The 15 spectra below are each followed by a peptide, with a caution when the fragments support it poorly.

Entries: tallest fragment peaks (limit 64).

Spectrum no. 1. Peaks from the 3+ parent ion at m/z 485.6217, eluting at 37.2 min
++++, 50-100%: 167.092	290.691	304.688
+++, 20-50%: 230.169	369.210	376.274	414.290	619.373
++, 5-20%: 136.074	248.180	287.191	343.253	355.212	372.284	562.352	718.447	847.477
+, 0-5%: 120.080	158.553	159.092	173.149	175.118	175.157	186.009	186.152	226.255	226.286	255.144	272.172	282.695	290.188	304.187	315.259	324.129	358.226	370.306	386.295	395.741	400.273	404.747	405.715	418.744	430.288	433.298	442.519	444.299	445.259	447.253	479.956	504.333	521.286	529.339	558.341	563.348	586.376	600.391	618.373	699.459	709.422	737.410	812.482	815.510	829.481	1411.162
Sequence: (+229.16)-LAH(+57.02)EVGWK(+229.16)
Conf.: 90%
Competing matches: none
Matched intensity: 54%
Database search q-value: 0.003
Protein's organism: Homo sapiens
Fragment assignments: 376.274: y1; 562.352: y2; 619.373: y3; 718.447: y4; 847.477: y5; 521.286: y6++; 343.253: b1; 414.290: b2; 304.688: b3++; 737.410: b4; 369.210: b4++; 418.744: b5++; 447.253: b6++; 829.481: y5-H2O; 315.259: a1; 386.295: a2; 324.129: internal H(+57.02)E; 159.092: Imm-W; 230.169: tag ion

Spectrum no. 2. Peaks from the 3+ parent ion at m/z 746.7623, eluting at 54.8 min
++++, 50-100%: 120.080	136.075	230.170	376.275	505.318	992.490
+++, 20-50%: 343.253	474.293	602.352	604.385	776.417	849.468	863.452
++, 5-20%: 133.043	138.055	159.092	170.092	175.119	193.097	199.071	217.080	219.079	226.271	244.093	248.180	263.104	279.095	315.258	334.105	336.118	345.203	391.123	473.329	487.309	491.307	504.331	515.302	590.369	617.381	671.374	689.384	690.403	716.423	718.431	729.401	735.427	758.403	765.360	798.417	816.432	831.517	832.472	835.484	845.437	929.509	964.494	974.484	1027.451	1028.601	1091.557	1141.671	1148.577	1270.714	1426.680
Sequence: (+229.16)-GLDVDSLVIEHIQVN(+0.98)K(+229.16)
Conf.: 99%
Competing matches: none
Matched intensity: 27%
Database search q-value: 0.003
Protein's organism: Homo sapiens
Fragment assignments: 376.275: y1; 491.307: y2; 590.369: y3; 718.431: y4; 831.517: y5; 515.302: b3; 729.401: b5; 816.432: b6; 929.509: b7; 1028.601: b8; 1141.671: b9; 1270.714: b10; 798.417: b6-H2O; 487.309: a3; 230.170: tag ion

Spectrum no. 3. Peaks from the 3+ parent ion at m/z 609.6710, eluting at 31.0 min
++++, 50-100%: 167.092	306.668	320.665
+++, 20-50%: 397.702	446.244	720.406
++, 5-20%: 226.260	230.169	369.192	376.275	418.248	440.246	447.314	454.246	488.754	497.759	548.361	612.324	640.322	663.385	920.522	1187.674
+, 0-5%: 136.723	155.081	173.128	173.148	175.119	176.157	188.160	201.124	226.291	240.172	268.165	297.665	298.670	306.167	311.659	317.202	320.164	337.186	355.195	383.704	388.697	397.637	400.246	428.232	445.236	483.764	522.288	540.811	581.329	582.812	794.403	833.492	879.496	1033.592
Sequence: (+229.16)-SEH(+57.02)PGLSIGDTAK(+229.16)
Conf.: 90%
Competing matches: none
Matched intensity: 69%
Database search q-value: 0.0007
Protein's organism: Homo sapiens
Fragment assignments: 376.275: y1; 447.314: y2; 548.361: y3; 663.385: y4; 720.406: y5; 833.492: y6; 920.522: y7; 1187.674: y10; 317.202: b1; 446.244: b2; 640.322: b3; 320.665: b3++; 369.192: b4++; 794.403: b5; 397.702: b5++; 454.246: b6++; 497.759: b7++; 582.812: b9++; 428.232: b2-H2O; 311.659: b3-H2O++; 388.697: b5-H2O++; 445.236: b6-H2O++; 488.754: b7-H2O++; 418.248: a2; 612.324: a3; 155.081: internal PG; 173.128: internal LS-CO; 201.124: internal LS; 268.165: internal PGL; 355.195: internal PGLS; 230.169: tag ion

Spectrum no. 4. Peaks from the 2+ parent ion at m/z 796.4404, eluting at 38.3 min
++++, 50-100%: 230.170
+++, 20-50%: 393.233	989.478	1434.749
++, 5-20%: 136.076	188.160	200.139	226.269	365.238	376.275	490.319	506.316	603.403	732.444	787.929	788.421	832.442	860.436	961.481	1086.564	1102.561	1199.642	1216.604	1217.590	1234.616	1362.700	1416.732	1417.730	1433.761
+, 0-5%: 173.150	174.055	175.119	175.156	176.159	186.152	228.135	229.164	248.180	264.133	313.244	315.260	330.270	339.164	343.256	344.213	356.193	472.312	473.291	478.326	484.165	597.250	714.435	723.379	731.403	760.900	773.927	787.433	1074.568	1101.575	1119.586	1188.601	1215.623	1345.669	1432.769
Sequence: (+229.16)-YID(-18.01)QEELNK(+229.16)
Conf.: 75%
Competing matches: (+229.16)-YIDQE(-18.01)ELNK(+229.16) (15%)
Fragment assignments for the first candidate: 376.275: y1; 490.319: y2; 603.403: y3; 732.444: y4; 1086.564: y7; 1199.642: y8; 393.233: b1; 506.316: b2; 860.436: b5; 989.478: b6; 1102.561: b7; 1216.604: b8; 473.291: y2-NH3; 714.435: y4-H2O; 365.238: a1; 478.326: a2; 832.442: a5; 961.481: a6; 1074.568: a7; 1188.601: a8; 787.433: precursor-H2O++; 787.929: precursor-NH3++; 339.164: internal ID(-18.01)Q; 484.165: internal D(-18.01)QEE; 136.076: Imm-Y; 230.170: tag ion

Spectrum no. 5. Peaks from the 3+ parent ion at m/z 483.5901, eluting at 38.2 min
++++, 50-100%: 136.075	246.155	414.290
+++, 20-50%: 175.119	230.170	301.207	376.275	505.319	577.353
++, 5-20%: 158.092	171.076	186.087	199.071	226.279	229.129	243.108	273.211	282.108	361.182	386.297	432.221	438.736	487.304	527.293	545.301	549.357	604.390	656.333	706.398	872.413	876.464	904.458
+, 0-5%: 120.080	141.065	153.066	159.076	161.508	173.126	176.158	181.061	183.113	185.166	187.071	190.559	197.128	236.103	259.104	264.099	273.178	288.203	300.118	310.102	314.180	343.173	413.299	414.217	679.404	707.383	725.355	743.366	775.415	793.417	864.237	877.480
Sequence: (+229.16)-ALYESE(-18.01)LADAR
Conf.: 60%
Competing matches: (+229.16)-ALYES(-18.01)ELADAR (30%)
Protein's organism: Homo sapiens
Fragment assignments for the first candidate: 175.119: y1; 246.155: y2; 361.182: y3; 432.221: y4; 545.301: y5; 656.333: y6; 743.366: y7; 872.413: y8; 301.207: b1; 414.290: b2; 577.353: b3; 706.398: b4; 904.458: b6; 158.092: y1-NH3; 229.129: y2-NH3; 343.173: y3-H2O; 527.293: y5-H2O; 725.355: y7-H2O; 775.415: b5-H2O; 273.211: a1; 386.297: a2; 549.357: a3; 876.464: a6; 159.076: internal AD-CO; 171.076: internal SE(-18.01)-CO; 181.061: internal SE(-18.01)-H2O; 187.071: internal AD; 199.071: internal SE(-18.01); 136.075: Imm-Y; 230.170: tag ion

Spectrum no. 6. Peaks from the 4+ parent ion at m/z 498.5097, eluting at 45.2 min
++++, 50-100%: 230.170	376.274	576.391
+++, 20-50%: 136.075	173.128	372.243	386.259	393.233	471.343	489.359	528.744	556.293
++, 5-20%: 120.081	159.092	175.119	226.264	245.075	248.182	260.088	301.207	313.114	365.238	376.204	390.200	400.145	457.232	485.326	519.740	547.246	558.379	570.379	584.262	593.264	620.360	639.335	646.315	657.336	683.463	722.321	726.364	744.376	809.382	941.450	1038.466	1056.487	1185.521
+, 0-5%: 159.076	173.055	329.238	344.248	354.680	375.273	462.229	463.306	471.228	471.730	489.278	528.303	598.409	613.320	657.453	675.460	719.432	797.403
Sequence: (+229.16)-YYTSAS(-18.01)GDEMVSLK(+229.16)
Conf.: 70%
Competing matches: (+229.16)-YYTSASGD(-18.01)EMVSLK(+229.16) (15%)
Fragment assignments for the first candidate: 376.274: y1; 489.359: y2; 576.391: y3; 675.460: y4; 393.233: b1; 556.293: b2; 657.336: b3; 744.376: b4; 941.450: b7; 1056.487: b8; 1185.521: b9; 558.379: y3-H2O; 657.453: y4-H2O; 639.335: b3-H2O; 726.364: b4-H2O; 797.403: b5-H2O; 1038.466: b8-H2O; 365.238: a1; 528.303: a2; 159.076: internal SA; 173.055: internal GD; 245.075: internal DE; 313.114: internal AS(-18.01)GD; 136.075: Imm-Y; 230.170: tag ion

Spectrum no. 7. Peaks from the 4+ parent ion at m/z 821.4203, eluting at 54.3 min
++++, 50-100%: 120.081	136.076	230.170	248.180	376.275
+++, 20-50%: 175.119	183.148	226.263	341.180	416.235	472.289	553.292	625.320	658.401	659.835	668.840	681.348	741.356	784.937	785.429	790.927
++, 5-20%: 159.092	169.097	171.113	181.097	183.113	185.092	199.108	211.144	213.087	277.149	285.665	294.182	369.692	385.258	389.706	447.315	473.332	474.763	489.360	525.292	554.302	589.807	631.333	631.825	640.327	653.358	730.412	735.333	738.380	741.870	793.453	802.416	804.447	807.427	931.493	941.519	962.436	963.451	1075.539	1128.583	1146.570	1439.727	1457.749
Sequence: (+229.16)-ADHQPLTE(+57.02)ASYVNLPTIALC(+57.02)NTDSPLR
Conf.: 55%
Competing matches: none
Fragment assignments: 175.119: y1; 385.258: y3; 472.289: y4; 802.416: y7; 962.436: y8; 1075.539: y9; 1146.570: y10; 1457.749: y13; 416.235: b2; 553.292: b3; 277.149: b3++; 681.348: b4; 341.180: b4++; 389.706: b5++; 589.807: b8++; 625.320: b9++; 668.840: b10++; 1439.727: y13-H2O; 659.835: b10-H2O++; 741.356: b11-H2O++; 741.870: b11-NH3++; 525.292: a3; 653.358: a4; 171.113: internal PT-CO; 181.097: internal PT-H2O; 183.148: internal PL-CO; 185.092: internal SP; 199.108: internal PT; 211.144: internal PL; 136.076: Imm-Y; 230.170: tag ion

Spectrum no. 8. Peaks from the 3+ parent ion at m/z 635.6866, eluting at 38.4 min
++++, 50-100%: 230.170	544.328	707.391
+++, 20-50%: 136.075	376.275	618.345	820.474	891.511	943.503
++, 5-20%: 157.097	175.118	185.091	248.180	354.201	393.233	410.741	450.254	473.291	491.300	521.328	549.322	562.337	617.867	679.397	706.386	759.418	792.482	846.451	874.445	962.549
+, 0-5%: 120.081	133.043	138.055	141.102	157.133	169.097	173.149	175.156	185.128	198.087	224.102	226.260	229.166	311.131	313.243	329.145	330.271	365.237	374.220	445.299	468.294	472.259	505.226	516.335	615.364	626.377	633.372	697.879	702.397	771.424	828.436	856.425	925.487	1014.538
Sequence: none found

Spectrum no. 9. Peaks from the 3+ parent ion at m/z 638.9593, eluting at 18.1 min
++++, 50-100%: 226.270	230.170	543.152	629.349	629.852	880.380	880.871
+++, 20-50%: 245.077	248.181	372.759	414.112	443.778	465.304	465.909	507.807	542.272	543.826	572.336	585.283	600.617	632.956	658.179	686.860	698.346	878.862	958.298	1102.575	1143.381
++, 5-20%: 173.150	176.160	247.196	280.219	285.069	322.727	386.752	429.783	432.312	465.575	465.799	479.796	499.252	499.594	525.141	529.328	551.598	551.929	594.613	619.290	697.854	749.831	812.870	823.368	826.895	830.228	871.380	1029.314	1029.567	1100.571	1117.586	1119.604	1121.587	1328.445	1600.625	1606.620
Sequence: (+229.16)-K(+229.16)GQGGAGAGDDEEED plus a sodium ion in place of a proton (+21.982 Da), site not determined
Conf.: 90%
Competing matches: none
Protein's organism: Homo sapiens
Fragment assignments: 285.069: y2; 414.112: y3; 543.152: y4; 658.179: y5; 830.228: y7; 1029.314: y10; 1328.445: y14; 322.727: b2++; 386.752: b3++; 443.778: b5++; 507.807: b7++; 629.349: b10++; 686.860: b11++; 525.141: y4-H2O; 632.956: precursor-H2O+++; 230.170: tag ion

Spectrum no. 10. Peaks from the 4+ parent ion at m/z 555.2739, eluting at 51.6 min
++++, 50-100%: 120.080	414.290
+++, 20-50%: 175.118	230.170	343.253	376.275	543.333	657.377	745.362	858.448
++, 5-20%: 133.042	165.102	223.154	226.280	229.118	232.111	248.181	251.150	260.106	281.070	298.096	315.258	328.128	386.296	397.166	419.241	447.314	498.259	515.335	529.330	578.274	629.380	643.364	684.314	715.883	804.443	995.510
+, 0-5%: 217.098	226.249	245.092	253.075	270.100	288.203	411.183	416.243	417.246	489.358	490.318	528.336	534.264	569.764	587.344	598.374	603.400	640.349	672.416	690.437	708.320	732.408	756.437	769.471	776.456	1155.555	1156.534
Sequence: (+229.16)-LAENFC(+57.02)VC(+57.02)HLAT(-18.01)GDMLR
Conf.: 80%
Competing matches: (+229.16)-LAENFC(+57.02)VC(+57.02)HLATGD(-18.01)MLR (5%)
Protein's organism: Homo sapiens
Fragment assignments for the first candidate: 175.118: y1; 288.203: y2; 419.241: y3; 534.264: y4; 745.362: y7; 858.448: y8; 995.510: y9; 498.259: y9++; 578.274: y10++; 343.253: b1; 414.290: b2; 543.333: b3; 657.377: b4; 804.443: b5; 569.764: y10-NH3++; 640.349: b4-NH3; 315.258: a1; 386.296: a2; 515.335: a3; 629.380: a4; 223.154: internal HL-CO; 232.111: internal C(+57.02)V-CO; 251.150: internal HL; 260.106: internal C(+57.02)V; 270.100: internal C(+57.02)H-CO; 298.096: internal C(+57.02)H; 397.166: internal VC(+57.02)H; 411.183: internal C(+57.02)HL; 120.080: Imm-F; 133.042: Imm-C(cam); 230.170: tag ion

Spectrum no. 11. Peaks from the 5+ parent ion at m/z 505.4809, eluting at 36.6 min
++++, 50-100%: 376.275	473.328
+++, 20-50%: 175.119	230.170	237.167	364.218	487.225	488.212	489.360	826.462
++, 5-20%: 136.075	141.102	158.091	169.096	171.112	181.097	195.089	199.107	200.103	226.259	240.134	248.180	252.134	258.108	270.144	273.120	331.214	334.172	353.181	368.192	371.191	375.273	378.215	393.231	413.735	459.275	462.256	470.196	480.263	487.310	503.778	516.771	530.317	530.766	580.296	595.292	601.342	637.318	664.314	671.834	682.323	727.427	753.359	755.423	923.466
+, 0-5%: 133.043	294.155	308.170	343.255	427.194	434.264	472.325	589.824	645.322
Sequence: (+229.16)-AASAAT(-18.01)AAPTATPAAQESGTIPK(+229.16)
Conf.: 40%
Competing matches: none
Fragment assignments: 376.275: y1; 473.328: y2; 237.167: y2++; 459.275: b3; 530.317: b4; 755.423: b7; 826.462: b8; 727.427: a7; 240.134: internal AAP; 252.134: internal APT-H2O; 270.144: internal APT; 368.192: internal PAAQ; 371.191: internal PTAT; 230.170: tag ion

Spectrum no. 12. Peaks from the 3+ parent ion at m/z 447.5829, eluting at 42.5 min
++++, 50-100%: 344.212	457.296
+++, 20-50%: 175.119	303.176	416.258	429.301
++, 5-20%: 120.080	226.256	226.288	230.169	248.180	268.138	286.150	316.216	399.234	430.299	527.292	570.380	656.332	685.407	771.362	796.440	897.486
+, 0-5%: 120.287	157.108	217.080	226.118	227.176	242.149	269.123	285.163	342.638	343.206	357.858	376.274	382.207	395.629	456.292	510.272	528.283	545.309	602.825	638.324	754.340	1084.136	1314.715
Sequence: (+229.16)-NLLDE(-18.01)ELQR
Conf.: 85%
Competing matches: none
Matched intensity: 81%
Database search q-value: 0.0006
Protein's organism: Homo sapiens
Fragment assignments: 175.119: y1; 303.176: y2; 416.258: y3; 545.309: y4; 656.332: y5; 771.362: y6; 344.212: b1; 457.296: b2; 570.380: b3; 685.407: b4; 796.440: b5; 157.108: y1-H2O; 286.150: y2-NH3; 399.234: y3-NH3; 527.292: y4-H2O; 638.324: y5-H2O; 754.340: y6-NH3; 316.216: a1; 429.301: a2; 227.176: internal LL; 242.149: internal LQ; 230.169: tag ion

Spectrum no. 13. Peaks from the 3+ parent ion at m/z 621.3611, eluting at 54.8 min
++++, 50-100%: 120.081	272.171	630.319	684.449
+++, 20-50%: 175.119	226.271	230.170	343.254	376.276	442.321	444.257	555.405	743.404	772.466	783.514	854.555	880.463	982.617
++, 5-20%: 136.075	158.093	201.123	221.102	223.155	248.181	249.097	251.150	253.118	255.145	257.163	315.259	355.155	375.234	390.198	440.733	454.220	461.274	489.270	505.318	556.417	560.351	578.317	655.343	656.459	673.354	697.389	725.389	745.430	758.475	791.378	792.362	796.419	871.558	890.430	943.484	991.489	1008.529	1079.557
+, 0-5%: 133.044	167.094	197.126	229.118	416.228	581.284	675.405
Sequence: (+229.16)-LVLEVAQHLGES(-18.01)TVR
Conf.: 75%
Competing matches: (+229.16)-LVLEVAQHLGEST(-18.01)VR (15%)
Protein's organism: Homo sapiens
Fragment assignments for the first candidate: 175.119: y1; 375.234: y3; 444.257: y4; 630.319: y6; 743.404: y7; 880.463: y8; 440.733: y8++; 1008.529: y9; 1079.557: y10; 343.254: b1; 442.321: b2; 555.405: b3; 684.449: b4; 783.514: b5; 854.555: b6; 982.617: b7; 158.093: y1-NH3; 257.163: y2-NH3; 725.389: y7-H2O; 991.489: y9-NH3; 315.259: a1; 201.123: internal TV; 223.155: internal HL-CO; 229.118: internal EV; 251.150: internal HL; 230.170: tag ion

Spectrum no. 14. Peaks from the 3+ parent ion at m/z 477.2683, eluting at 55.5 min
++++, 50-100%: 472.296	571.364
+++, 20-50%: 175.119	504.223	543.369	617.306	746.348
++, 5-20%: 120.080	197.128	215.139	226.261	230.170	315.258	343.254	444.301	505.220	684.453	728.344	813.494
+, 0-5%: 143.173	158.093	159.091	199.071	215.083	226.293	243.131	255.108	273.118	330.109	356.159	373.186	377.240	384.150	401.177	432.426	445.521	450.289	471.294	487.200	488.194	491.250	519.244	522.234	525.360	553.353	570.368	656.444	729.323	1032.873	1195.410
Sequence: (+229.16)-IEVIEIMT(-18.01)DR
Conf.: 65%
Competing matches: (+229.16)-IEVIEIMTD(-18.01)R (25%)
Fragment assignments for the first candidate: 175.119: y1; 373.186: y3; 504.223: y4; 617.306: y5; 746.348: y6; 343.254: b1; 472.296: b2; 571.364: b3; 684.453: b4; 813.494: b5; 158.093: y1-NH3; 273.118: y2-NH3; 356.159: y3-NH3; 487.200: y4-NH3; 728.344: y6-H2O; 729.323: y6-NH3; 553.353: b3-H2O; 315.258: a1; 444.301: a2; 543.369: a3; 199.071: internal T(-18.01)D; 215.083: internal MT(-18.01); 215.139: internal IE-CO; 243.131: internal IE; 330.109: internal MT(-18.01)D; 230.170: tag ion

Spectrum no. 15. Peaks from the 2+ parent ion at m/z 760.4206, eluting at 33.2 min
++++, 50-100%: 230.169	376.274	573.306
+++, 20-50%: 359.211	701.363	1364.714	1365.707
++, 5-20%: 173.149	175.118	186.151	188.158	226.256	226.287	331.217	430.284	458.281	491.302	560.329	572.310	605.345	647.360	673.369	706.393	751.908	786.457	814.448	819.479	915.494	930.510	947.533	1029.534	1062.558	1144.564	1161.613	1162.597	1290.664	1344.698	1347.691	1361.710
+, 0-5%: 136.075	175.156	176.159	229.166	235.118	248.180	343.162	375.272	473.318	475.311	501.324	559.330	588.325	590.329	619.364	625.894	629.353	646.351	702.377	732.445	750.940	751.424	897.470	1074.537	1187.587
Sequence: (+229.16)-Q(+0.98)VDQLTNDK(+229.16)
Conf.: 99%
Competing matches: none
Matched intensity: 66%
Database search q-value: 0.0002
Protein's organism: Homo sapiens
Fragment assignments: 376.274: y1; 491.302: y2; 605.345: y3; 706.393: y4; 819.479: y5; 947.533: y6; 1062.558: y7; 359.211: b1; 458.281: b2; 573.306: b3; 701.363: b4; 814.448: b5; 915.494: b6; 1029.534: b7; 1144.564: b8; 588.325: y3-NH3; 930.510: y6-NH3; 572.310: y8-H2O++; 331.217: a1; 430.284: a2; 673.369: a4; 786.457: a5; 751.908: precursor-NH3++; 343.162: internal VDQ; 230.169: tag ion

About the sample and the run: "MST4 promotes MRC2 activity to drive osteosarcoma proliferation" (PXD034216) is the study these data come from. The biological material was derived from Homo sapiens. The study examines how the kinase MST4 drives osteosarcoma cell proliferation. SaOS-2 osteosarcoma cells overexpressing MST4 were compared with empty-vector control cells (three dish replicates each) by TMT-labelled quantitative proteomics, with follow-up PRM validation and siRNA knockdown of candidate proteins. The sample: strain: SaOS-2; material: osteosarcoma cells; tmt mix: MST4 overexpression and empty vector control, three replicates each. The protein sample was treated with trypsin for digestion. Acquired on Orbitrap Fusion with HCD.